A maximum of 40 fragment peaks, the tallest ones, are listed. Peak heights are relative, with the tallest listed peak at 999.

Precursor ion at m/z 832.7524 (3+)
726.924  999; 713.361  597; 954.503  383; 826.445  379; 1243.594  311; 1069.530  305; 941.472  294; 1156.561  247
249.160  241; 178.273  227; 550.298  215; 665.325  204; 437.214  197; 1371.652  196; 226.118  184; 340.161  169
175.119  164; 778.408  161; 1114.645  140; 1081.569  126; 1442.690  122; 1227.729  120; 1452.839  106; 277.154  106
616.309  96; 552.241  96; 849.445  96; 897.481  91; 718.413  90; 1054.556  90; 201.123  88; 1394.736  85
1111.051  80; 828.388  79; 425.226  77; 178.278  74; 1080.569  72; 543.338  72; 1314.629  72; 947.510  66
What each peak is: 175.119 is y1, 437.214 is y3, 550.298 is y4, 826.445 is y6, 897.481 is y7, 954.503 is y8, 1069.530 is y9, 1156.561 is y10, 1243.594 is y11, 1314.629 is y12, 1371.652 is y13, 1442.690 is y14, 277.154 is b2, 616.309 is b5, 713.361 is b6, 828.388 is b7, 941.472 is b8, 1054.556 is b9, 249.160 is a2, 226.118 is PQ internal, 340.161 is PQN internal, 552.241 is PQNPD internal, 665.325 is PQNPDI internal
Interpretation: YLPQNPDIIAGASSDGAIYIFDR
Est. probability: 99%
Chemical formula: C113H170N28O36 | Theoretical neutral mass: 2495.2333 Da | Cleavages seen: 17 of 22 | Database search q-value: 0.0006 | Protein: Histone-binding protein MSI1 (MSI1, P13712) | Position in protein: 137-159 | Taxon: Saccharomyces cerevisiae | Neutral mass: 2495.235 Da

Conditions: This one is from Saccharomyces cerevisiae. Crosslinking mass spectrometry was used to check the 3D organisation of the phosphorylated MCM2-7 double hexamer bound to Sld3-Sld7, especially the flexible Sld3/7 regions, in support of cryo-EM models. A single BS3-crosslinked preparation was digested and fractionated by size exclusion chromatography, and each fraction was analysed by LC-MS/MS, with some fractions injected twice. Experimental condition: run type: fraction series; material: purified MCM2-7 double hexamer-Sld3/Sld7 protein complex; treatment: BS3 crosslinking; dose: 5 mM BS3; extract: tryptic peptides, size exclusion enriched crosslinked peptides; fraction: SEC fraction 8. Cleaved with trypsin. Instrument for these spectra: Orbitrap Fusion Lumos.